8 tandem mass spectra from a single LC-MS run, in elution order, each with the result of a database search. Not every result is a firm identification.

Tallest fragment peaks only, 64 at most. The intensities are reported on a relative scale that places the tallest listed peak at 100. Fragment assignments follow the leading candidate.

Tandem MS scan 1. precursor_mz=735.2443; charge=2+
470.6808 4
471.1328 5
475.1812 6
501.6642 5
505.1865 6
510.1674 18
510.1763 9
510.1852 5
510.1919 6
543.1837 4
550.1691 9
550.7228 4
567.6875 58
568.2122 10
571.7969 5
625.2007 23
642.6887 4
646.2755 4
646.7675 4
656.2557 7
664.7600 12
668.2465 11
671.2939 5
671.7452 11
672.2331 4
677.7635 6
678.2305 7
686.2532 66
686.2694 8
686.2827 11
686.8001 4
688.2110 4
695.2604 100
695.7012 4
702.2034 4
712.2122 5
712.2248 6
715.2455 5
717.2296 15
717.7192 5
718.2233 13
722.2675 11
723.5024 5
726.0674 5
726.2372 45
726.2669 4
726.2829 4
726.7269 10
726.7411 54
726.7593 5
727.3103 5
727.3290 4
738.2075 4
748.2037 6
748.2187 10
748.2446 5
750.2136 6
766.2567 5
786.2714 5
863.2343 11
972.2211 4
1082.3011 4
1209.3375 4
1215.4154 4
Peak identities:
  686.2532 prec-H3PO4++
  567.6875 y7++
  726.2372 prec-H2O++
  625.2007 y8++
  722.2675 b6
  863.2343 y5
  726.7269 prec-NH3++
  510.1763 y6++
  505.1865 y3
  748.2037 y4
  501.6642 y6-NH3++
First choice: GYDDRDY(ph)Y(ph)SR
Confidence: 0.95
Backbone bonds with an ion: 6 of 9; Order taken from the database: G1-Y2, Y8-R10

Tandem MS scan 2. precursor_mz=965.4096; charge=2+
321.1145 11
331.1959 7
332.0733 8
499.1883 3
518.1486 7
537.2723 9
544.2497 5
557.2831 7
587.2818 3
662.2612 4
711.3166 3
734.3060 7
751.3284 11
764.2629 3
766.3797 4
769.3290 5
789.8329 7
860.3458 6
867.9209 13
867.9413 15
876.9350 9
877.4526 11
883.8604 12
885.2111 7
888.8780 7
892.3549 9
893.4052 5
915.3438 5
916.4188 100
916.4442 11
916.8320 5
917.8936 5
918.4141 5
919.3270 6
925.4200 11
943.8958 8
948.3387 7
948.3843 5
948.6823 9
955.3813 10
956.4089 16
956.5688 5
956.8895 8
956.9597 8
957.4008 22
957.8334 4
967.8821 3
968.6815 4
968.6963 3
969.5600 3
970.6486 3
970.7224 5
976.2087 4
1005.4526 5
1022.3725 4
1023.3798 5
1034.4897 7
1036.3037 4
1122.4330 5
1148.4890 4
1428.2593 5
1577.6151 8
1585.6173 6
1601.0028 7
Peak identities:
  916.4188 prec-H3PO4++
  956.4089 prec-H2O++
  883.8604 b18-NH3++
  751.3284 b16-H3PO4++
  537.2723 b6
  892.3549 b18++
  1577.6151 y15
  956.8895 prec-NH3++
  331.1959 y3
  948.3387 y8-NH3
  1034.4897 b12-H3PO4
  1022.3725 y9
  711.3166 y6
First choice: PGPTPSGTNVGS(ph)SGRS(ph)PSK
Confidence: 0.40
Alternatives: PGPTPSGTNVGSS(ph)GRS(ph)PSK - 0.30

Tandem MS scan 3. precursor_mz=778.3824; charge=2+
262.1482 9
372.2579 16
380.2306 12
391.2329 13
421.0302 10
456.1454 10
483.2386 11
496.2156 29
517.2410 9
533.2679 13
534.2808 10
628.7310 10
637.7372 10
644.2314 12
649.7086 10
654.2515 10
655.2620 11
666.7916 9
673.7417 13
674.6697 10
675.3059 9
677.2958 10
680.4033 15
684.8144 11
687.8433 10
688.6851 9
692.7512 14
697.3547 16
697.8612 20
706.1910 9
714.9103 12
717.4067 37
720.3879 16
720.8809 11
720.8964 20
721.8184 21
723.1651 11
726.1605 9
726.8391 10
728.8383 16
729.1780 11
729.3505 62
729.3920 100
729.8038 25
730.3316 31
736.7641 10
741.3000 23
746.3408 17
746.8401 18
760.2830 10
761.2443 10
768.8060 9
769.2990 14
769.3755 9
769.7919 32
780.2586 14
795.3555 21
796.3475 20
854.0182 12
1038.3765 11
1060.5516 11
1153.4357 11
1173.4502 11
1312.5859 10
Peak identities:
  729.3920 prec-H3PO4++
  496.2156 b4
  372.2579 y3
  1060.5516 y9
  1312.5859 b11
  769.3755 prec-H2O++
First choice: IKSS(ph)PS(ph)PEVVKPK
Confidence: 0.70
Alternatives: IKS(ph)SPS(ph)PEVVKPK - 0.20

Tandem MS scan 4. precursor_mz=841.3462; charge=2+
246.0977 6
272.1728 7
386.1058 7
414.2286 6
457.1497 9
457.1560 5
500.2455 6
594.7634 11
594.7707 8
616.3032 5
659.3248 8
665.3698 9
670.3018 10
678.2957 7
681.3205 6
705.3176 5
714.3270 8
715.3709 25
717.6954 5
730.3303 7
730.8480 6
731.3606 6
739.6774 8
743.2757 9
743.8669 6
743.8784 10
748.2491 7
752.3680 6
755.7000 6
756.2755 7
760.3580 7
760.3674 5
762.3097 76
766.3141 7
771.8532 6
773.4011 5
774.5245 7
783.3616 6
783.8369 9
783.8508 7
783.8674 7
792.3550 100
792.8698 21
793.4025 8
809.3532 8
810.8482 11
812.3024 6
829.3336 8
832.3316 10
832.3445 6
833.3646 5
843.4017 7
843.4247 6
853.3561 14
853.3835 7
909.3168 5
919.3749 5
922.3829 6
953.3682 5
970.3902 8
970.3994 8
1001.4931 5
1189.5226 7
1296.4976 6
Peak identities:
  792.3550 prec-H3PO4++
  762.3097 y13++
  853.3561 y7
  594.7634 y10++
  829.3336 b8
  272.1728 y2
  832.3445 prec-H2O++
  731.3606 b8-H3PO4
First choice: SAPAS(ph)PTHPGLM(ox)S(ph)PR
Confidence: 0.65
Alternatives: SAPASPT(ph)HPGLM(ox)S(ph)PR - 0.15

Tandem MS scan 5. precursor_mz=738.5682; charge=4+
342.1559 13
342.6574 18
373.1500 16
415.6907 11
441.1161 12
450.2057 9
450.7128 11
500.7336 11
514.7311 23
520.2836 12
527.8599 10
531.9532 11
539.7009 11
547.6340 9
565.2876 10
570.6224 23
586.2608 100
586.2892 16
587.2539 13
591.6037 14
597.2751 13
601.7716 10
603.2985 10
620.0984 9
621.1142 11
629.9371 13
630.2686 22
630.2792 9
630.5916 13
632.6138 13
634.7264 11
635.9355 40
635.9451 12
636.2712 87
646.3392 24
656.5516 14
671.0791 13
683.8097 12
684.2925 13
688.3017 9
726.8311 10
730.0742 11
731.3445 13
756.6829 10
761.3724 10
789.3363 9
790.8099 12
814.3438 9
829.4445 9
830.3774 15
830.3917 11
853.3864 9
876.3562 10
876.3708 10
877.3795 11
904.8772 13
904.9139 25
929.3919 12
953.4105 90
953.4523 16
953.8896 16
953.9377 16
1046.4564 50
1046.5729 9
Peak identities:
  586.2608 b6
  953.4105 y17++
  636.2712 y17+++ iso1
  1046.4564 b10
  635.9355 y17+++
  646.3392 y6
  514.7311 b10-H2O++
  830.3774 b8
  342.1559 b7++
  904.8772 y16++
  415.6907 b8++
  876.3708 y15++
  789.3363 y21+++
  450.2057 b9-H2O++
First choice: RGEGDAPFSEPGTTSTQRPS(ph)S(ph)PETATK
Confidence: 0.25
Alternatives: RGEGDAPFSEPGTTS(ph)TQRPSS(ph)PETATK - 0.20; RGEGDAPFSEPGTT(ph)STQRPSS(ph)PETATK - 0.10; RGEGDAPFSEPGTTST(ph)QRPSS(ph)PETATK - 0.05

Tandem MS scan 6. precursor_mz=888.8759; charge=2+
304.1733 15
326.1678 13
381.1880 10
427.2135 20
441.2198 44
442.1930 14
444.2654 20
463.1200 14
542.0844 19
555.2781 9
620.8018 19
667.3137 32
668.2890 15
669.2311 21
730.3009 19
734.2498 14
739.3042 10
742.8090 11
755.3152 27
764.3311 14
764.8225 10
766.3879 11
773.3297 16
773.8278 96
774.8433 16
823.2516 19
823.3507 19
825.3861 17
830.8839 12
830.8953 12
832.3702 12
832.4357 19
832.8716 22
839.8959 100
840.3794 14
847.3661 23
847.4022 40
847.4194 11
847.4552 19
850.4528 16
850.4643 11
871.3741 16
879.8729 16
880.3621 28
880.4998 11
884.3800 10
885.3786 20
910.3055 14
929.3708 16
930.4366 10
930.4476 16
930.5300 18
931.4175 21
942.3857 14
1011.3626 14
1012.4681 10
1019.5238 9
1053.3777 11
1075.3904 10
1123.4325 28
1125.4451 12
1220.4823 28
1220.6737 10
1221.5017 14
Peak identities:
  441.2198 y3
  667.3137 y5
  880.3621 prec-NH3++
  755.3152 b7-H2O
  823.3507 y14-H2O++
  773.3297 b7
  879.8729 prec-H2O++
  1011.3626 b9
  326.1678 internal-VPE
  766.3879 y6
  1019.5238 y9-H3PO4
First choice: (ac)-AENSESLGT(ph)VPEHER
Confidence: 0.80
Alternatives: (ac)-AENSES(ph)LGTVPEHER - 0.05

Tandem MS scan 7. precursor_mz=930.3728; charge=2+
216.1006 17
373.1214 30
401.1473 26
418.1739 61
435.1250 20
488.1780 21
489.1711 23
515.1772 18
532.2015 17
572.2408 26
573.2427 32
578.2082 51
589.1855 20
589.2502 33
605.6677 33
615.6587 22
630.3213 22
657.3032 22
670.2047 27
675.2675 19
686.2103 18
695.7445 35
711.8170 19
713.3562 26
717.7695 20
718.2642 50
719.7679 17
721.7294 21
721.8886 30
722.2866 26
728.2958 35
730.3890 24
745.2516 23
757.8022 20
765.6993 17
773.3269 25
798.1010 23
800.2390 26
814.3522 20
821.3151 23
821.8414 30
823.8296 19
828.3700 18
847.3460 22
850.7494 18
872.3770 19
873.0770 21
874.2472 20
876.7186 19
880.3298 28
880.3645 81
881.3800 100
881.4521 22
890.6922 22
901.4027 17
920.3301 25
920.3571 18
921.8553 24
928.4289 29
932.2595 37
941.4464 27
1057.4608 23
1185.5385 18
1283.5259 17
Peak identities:
  881.3800 prec-H3PO4++
  418.1739 b4
  578.2082 b5
  728.2958 y6
  373.1214 internal-C(cam)PD
  401.1473 b4-NH3
  921.8553 prec-NH3++
  630.3213 y6-H3PO4
  675.2675 b6
  216.1006 b2
First choice: SQMAC(cam)PDENVS(ph)SGELR
Confidence: 0.50
Alternatives: SQMAC(cam)PDENVSS(ph)GELR - 0.40

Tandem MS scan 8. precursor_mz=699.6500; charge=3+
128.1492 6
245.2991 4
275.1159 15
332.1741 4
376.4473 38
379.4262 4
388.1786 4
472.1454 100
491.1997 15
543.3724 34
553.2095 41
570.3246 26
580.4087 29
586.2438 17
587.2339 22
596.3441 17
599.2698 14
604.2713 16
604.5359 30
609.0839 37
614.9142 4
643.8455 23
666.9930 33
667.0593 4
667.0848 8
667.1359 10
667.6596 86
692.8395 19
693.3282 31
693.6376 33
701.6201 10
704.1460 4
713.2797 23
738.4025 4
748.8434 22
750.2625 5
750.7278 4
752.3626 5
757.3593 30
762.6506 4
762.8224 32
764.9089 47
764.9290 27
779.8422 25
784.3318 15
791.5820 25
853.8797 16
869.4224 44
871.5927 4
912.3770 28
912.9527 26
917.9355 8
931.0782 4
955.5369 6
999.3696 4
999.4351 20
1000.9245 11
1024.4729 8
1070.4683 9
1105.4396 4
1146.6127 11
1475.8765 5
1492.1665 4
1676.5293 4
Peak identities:
  472.1454 b3
  869.4224 y15-NH3++
  666.9930 prec-H3PO4+++
  693.6376 prec-H2O+++
  643.8455 y12-H3PO4++
  713.2797 b5
  748.8434 b13-H3PO4++
  999.4351 y16++
  692.8395 y12++
  784.3318 b6
  1070.4683 y9
First choice: VY(ph)ELQASRVSS(ph)DVIDQK
Confidence: 0.40
Alternatives: VY(ph)ELQASRVS(ph)SDVIDQK - 0.35; VY(ph)ELQAS(ph)RVSSDVIDQK - 0.10

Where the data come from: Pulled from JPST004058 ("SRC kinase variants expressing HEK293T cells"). The sample was obtained from Homo sapiens. HEK293T cells expressing GFP-fused SRC kinase domain variants were compared with GFP-only control cells. Phosphopeptides were enriched and analysed by phosphoproteomics to study the effects of the variants. Sample conditions: strain: HEK293T; material: cell lysate; extract: TiO2 phosphopeptide enrichment. The digestion used trypsin.